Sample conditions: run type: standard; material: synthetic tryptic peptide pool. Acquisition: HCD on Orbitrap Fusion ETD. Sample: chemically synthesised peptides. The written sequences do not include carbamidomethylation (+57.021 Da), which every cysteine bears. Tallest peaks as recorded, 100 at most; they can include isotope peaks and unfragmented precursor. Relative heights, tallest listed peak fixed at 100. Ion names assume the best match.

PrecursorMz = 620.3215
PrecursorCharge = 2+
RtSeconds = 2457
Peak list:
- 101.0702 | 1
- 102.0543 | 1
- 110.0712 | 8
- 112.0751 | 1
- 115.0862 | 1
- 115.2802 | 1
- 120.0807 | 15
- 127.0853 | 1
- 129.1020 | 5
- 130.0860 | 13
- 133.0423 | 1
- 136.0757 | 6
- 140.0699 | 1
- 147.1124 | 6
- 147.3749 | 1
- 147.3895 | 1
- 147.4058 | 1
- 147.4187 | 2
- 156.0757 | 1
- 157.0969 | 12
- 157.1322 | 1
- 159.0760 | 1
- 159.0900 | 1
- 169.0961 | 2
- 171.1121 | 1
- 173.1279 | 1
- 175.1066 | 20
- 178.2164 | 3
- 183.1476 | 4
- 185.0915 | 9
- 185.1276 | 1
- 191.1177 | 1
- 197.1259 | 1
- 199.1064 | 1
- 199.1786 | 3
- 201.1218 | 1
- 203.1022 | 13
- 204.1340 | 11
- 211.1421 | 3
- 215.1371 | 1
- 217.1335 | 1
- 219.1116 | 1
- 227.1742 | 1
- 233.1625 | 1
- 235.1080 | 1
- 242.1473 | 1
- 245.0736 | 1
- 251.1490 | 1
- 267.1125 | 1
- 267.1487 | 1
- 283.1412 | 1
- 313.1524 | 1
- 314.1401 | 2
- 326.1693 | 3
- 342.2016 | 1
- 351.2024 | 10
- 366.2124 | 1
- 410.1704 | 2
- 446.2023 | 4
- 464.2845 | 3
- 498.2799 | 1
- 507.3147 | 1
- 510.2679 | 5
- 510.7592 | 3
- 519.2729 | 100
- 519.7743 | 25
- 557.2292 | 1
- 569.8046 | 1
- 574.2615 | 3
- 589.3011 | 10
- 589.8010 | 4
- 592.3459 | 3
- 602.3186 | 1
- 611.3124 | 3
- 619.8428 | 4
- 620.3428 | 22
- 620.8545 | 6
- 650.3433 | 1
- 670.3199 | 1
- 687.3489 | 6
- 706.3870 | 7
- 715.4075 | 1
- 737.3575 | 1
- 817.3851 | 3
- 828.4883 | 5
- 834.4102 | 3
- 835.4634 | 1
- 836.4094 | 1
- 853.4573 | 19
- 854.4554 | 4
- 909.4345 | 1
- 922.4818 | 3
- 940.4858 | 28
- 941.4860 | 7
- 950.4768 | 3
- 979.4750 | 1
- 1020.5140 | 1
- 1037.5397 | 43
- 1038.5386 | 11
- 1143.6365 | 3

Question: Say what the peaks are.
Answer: 101.0702: imm(Q), 120.0807: imm(F), 129.1020: y1-H2O, 130.0860: y1-NH3, 147.1124: y1, 171.1121: int TP-CO, 175.1066: a2, 185.0915: b2-H2O, 199.1064: int TP, 203.1022: b2, 204.1340: y2, 235.1080: int SF, 242.1473: int QL, 351.2024: y3, 446.2023: int PSFN, 464.2845: y4, 510.2679: y9-H2O++, 510.7592: y9-NH3++, 519.2729: y9++, 519.7743: y9++ isotope, 574.2615: int PSFNQ, 592.3459: y5, 611.3124: p-H2O++, 687.3489: int PSFNQL, 706.3870: y6, 853.4573: y7, 854.4554: y7 isotope, 922.4818: y8-H2O, 940.4858: y8, 941.4860: y8 isotope, 1020.5140: y9-NH3, 1037.5397: y9, 1038.5386: y9 isotope

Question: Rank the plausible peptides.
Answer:
1. TTPSFNQLFGK: secure

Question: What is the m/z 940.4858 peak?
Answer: Ion: y8. m/z: 940.4858. Corresponds to the last 8 residues (SFNQLFGK), charge 1+.